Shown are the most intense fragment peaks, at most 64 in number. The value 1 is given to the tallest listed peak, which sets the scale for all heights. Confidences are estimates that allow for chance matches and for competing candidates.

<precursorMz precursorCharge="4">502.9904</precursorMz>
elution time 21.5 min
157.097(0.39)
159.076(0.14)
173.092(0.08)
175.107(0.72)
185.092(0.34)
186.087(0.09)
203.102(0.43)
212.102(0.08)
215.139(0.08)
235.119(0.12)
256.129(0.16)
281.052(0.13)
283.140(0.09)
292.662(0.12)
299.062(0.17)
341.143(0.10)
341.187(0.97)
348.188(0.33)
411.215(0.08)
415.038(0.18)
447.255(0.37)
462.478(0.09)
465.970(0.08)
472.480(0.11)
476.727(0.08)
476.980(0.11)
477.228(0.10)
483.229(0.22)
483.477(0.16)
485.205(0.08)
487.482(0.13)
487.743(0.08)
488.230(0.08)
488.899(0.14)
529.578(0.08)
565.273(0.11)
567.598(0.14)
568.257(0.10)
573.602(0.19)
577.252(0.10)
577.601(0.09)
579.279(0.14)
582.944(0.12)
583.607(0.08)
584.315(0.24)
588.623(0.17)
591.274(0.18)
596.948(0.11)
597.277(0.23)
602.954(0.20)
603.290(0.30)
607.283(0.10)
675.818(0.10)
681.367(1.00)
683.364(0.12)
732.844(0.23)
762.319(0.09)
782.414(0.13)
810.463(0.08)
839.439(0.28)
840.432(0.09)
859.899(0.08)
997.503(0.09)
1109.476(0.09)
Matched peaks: {"348.19": "y4", "447.26": "y5 +V", "584.32": "y6 +H", "292.66": "y6^2+", "681.37": "y7 +P", "341.19": "y7^2+", "782.41": "y8 +T", "839.44": "y9 +G", "997.50": "y11 +SA", "675.82": "y14^2+ +HTD", "732.84": "y15^2+ +N", "488.90": "y15^3+", "579.28": "y17^3+ +NR[+0.9840]", "602.95": "y18^3+ +A", "203.10": "b2 +TT", "583.61": "b17^3+", "411.22": "y9-H2O^2+", "859.90": "y17-NH3^2+", "185.09": "b2-H2O", "256.13": "b3-H2O", "577.25": "b11-NH3^2+", "175.11": "a2", "159.08": "int. SA", "173.09": "int. TA", "186.09": "int. AN", "235.12": "int. PH", "603.29": "y18^3+ isotope"}
Interpretation: TTANR[+0.9840]NHTDSAGTPHVSGGK
Est. probability: 75%
Close rivals: TTAN[+0.9840]RNHTDSAGTPHVSGGK (15%); TTANRN[+0.9840]HTDSAGTPHVSGGK (10%)
These differ only in where the modification sits.
Measured neutral mass: 2007.932 Da

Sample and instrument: Taxonomy: Homo sapiens. Sample conditions: material: retinal pigment epithelium, organelle-enriched fraction; clinical group: no AMD (Minnesota Grading System stage 1). Proteins were proteolysed with trypsin. Acquisition was done on Orbitrap Fusion Lumos.